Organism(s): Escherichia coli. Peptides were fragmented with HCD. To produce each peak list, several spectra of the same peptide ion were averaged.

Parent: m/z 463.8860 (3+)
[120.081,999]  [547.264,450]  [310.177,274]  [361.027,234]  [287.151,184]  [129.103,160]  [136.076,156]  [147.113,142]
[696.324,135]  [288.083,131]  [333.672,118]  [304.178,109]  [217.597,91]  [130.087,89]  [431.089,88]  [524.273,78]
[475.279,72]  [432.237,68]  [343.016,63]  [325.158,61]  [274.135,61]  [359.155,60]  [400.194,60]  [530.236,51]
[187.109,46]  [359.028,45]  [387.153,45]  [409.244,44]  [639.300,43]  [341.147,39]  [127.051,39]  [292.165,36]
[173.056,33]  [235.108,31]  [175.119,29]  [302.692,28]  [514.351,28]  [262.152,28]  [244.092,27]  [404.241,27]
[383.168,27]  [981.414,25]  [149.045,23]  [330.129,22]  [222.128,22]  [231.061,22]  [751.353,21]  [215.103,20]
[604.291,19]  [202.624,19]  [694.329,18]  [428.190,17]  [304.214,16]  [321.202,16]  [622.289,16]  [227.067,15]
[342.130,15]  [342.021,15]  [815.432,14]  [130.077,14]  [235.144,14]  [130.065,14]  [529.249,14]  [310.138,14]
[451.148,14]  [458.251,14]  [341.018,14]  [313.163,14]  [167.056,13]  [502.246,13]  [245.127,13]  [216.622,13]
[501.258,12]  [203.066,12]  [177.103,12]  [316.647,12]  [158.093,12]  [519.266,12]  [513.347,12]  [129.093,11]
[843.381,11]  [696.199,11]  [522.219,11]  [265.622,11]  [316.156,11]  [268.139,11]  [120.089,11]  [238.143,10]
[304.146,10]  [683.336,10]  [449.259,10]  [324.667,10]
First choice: FRQDFGDDVYK
Conf.: confident
Alternatives: n/a
Monoisotopic mass: 1388.6361 Da | Residues the ladder does not order: F1-R2
Identified fragments:
ion	m/z
imm(F)	120.081
y1-H2O	129.103
y1-NH3	130.087
imm(Y)	136.076
y1	147.113
internal GD	173.056
internal DV-CO	187.109
internal DD-CO	203.066
internal DV	215.103
b3++	216.622
internal DD	231.061
internal QD	244.092
b4-NH3++	265.622
b4++	274.135
b2-NH3	287.151
internal GDD	288.083
y2-H2O	292.165
b2	304.178
y2	310.177
internal DDV	330.129
internal GDDV	387.153
internal RQD	400.194
a3	404.241
y3	409.244
b3	432.237
a4	519.266
y4	524.273
b4-H2O	529.249
b4-NH3	530.236
b4	547.264
y5	639.300
b5	694.329
y6	696.324
b6	751.353
b8	981.414